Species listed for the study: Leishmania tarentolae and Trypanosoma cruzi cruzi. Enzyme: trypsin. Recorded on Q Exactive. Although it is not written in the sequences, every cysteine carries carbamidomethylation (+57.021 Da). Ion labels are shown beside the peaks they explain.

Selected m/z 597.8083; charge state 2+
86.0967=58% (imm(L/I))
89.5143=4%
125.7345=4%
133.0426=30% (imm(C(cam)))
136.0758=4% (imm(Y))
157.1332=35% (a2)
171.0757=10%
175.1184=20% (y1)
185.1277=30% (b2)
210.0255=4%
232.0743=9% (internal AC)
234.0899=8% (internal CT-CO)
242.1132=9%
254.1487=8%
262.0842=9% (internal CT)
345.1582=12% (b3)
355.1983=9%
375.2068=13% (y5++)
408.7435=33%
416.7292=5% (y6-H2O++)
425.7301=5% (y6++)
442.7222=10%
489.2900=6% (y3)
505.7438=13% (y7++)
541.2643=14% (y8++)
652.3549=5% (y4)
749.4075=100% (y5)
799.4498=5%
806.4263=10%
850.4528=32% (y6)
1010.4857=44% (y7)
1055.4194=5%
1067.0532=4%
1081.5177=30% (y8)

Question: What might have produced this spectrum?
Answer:
- IACTPYWKR [99%]

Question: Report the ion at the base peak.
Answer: The peak at m/z 749.4075 is the ion y5, which here means the last 5 residues (PYWKR), charge 1+.

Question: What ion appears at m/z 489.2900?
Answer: Identity of m/z 489.2900: y3 - the last 3 residues (WKR), charge 1+.